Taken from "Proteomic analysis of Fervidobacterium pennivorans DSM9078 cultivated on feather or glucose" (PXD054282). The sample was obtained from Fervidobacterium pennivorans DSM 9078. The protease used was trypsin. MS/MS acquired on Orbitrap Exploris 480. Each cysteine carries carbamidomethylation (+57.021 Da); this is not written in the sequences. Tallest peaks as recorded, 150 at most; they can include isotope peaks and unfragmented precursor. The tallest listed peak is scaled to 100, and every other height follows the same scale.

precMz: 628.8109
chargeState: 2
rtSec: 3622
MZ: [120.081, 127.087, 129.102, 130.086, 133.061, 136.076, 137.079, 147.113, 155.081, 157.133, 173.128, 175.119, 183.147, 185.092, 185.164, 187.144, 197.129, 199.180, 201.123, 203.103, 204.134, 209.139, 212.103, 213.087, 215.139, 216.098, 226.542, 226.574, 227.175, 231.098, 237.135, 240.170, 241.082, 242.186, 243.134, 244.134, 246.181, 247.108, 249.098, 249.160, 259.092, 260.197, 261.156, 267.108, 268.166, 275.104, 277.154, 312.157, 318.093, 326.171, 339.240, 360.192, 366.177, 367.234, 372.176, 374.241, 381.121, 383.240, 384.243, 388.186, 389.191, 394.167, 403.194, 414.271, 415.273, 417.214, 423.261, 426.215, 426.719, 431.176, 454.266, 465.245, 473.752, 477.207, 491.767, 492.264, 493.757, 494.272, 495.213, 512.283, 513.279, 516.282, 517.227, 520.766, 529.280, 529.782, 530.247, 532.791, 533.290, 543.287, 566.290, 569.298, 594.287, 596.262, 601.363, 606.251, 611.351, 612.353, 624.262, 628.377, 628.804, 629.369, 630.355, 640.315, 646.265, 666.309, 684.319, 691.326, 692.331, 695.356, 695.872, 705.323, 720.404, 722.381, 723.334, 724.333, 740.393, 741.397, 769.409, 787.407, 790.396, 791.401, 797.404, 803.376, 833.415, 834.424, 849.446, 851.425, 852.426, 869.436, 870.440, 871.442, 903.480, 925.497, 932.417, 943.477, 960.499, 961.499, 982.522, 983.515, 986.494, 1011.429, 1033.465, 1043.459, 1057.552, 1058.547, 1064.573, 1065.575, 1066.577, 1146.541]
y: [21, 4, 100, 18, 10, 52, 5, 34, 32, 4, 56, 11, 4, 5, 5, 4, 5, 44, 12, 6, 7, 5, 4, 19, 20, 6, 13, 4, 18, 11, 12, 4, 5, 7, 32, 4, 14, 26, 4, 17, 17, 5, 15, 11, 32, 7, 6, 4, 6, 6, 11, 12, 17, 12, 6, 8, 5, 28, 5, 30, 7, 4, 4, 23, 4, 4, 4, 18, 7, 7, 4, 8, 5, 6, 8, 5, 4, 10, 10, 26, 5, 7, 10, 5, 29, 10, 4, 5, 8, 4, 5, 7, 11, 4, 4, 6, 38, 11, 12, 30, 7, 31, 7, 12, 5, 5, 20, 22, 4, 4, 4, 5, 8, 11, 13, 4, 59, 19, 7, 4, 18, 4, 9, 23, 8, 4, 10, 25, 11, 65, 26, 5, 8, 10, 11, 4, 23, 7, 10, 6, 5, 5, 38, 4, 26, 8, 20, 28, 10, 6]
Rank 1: [Gln->pyro-Glu]-QYLEEVEHVK [very strong]
Molecular formula: C57H85N13O19 | Error: -1.0 ppm | Intensity explained: 37% | Bond coverage: 8 of 9 | Protein's organism: Fervidobacterium pennivorans | Residues whose order the peaks leave open: Q1-Y2
Fragment matches:
y1 147.113
y2 246.181
y3 383.240
y4 512.283
y5 611.351
y6 740.393
y7 869.436
y8 982.522
y8^2 491.767
b2 275.104
b3 388.186
b4 517.227
y1-18 129.102
y1-17 130.086
y4-18 494.272
y6-18 722.381
y7-18 851.425
y7-18^2 426.215
a2 247.108
a3 360.192
internal-VEH 366.177
internal-LEE 372.176
internal-VEHV 465.245
imm Y 136.076
imm Y iso1 137.079
y3 iso1 384.243
b3 iso1 389.191
y7-18^2 iso1 426.719
y5 iso1 612.353
y6 iso1 741.397
y7-18 iso1 852.426
y7 iso1 870.440
y7 iso2 871.442